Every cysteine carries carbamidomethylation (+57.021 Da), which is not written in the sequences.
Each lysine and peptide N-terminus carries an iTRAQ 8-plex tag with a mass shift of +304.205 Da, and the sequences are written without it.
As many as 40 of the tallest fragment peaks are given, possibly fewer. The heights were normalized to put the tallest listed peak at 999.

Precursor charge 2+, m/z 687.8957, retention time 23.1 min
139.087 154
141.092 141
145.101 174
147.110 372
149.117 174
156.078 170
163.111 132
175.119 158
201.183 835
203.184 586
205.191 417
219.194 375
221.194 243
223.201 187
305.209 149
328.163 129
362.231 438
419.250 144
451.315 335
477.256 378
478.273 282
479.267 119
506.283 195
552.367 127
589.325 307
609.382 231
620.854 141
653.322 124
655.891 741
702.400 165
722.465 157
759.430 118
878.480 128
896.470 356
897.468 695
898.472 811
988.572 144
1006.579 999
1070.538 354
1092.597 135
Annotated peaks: 451.315 [y1 +K] | 552.367 [y2 +T] | 609.382 [y3 +G] | 722.465 [y4 +L] | 362.231 [b1 +G] | 419.250 [b2 +G] | 506.283 [b3 +S] | 653.322 [b4 +M[Oxidation]] | 702.400 [b5-CH4SO] | 655.891 [prec-CH4SO++] | 305.209 [intact tag]
Peptide: GGSM[Oxidation]LGTK - 90%
PTMs: oxidation on M4
Chemical formula: C44[13C]14H103N15[15N]2O18S
Monoisotopic mass: 1373.7798 Da
Precursor mass error: -2.2 ppm
Matched intensity: 23%
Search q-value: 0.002

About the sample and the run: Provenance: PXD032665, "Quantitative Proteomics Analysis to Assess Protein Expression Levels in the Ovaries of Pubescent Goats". Material from Capra hircus was analysed. Ovarian proteins extracted, trypsin digested, iTRAQ labelled and pooled; Easy-nLC 1200 C18 nano-LC (60 min gradient) coupled to Orbitrap Exploris 480, nano-ESI positive, data-dependent acquisition with HCD. Experimental condition: strain: Anhui white goat; material: ovary; itraq mix: prepubertal and pubertal ovaries. The digesting enzyme was trypsin.